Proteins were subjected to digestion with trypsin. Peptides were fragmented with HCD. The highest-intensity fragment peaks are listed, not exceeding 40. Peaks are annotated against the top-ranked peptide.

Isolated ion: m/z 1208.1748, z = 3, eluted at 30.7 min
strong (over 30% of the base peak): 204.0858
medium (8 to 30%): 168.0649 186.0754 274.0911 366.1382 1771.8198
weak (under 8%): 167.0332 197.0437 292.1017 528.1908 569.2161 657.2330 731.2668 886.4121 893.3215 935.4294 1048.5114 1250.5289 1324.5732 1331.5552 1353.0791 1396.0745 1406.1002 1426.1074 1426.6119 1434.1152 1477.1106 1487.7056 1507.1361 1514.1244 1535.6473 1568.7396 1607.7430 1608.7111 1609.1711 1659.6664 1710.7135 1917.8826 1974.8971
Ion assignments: none made
Best match: unassigned
Precursor neutral mass: 3621.503 Da